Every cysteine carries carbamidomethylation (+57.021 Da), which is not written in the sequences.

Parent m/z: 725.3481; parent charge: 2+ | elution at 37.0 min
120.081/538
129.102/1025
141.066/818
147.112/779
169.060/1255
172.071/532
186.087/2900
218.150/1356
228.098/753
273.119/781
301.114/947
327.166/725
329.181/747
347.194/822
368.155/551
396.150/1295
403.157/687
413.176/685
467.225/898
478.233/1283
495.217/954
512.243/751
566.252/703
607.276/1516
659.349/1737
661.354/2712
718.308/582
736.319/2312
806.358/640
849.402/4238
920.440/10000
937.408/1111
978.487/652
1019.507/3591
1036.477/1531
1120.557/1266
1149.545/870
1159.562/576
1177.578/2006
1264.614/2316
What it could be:
1) ANSGTVALEEMEAK - 0.99
PTMs: none | Chemical formula: C59H100N16O24S | Calculated monoisotopic mass: 1448.6817 Da | Error: -0.0 ppm | Intensity explained: 69% | Bonds covered: 12 of 13 | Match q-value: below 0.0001 | Measured neutral mass: 1448.682 Da | Residues the ladder does not order: A1-N2
Peak assignments:
120.081/538 (?)
129.102/1025 (y1-H2O)
141.066/818 (?)
147.112/779 (y1)
169.060/1255 (b2-NH3)
172.071/532 (?)
186.087/2900 (b2)
218.150/1356 (y2)
228.098/753 (?)
273.119/781 (b3)
301.114/947 (?)
327.166/725 (?)
329.181/747 (y3-H2O)
347.194/822 (y3)
368.155/551 (?)
396.150/1295 (?)
403.157/687 (?)
413.176/685 (b5-H2O)
467.225/898 (?)
478.233/1283 (y4)
495.217/954 (?)
512.243/751 (b6-H2O)
566.252/703 (?)
607.276/1516 (y5)
659.349/1737 (?)
661.354/2712 (?)
718.308/582 (y6-H2O)
736.319/2312 (y6)
806.358/640 (?)
849.402/4238 (y7)
920.440/10000 (y8)
937.408/1111 (?)
978.487/652 (?)
1019.507/3591 (y9)
1036.477/1531 (?)
1120.557/1266 (y10)
1149.545/870 (?)
1159.562/576 (y11-H2O)
1177.578/2006 (y11)
1264.614/2316 (y12)

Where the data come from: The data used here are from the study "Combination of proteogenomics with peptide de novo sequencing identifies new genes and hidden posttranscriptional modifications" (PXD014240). Taxonomy: Sordaria macrospora. Sample details: strain: R19027 (wild type); genotype: wild type; genome: PRJNA391581; material: mycelium; time: 7 days; medium: BMM liquid medium; method: trypsin digestion, pH 8. Enzyme: trypsin.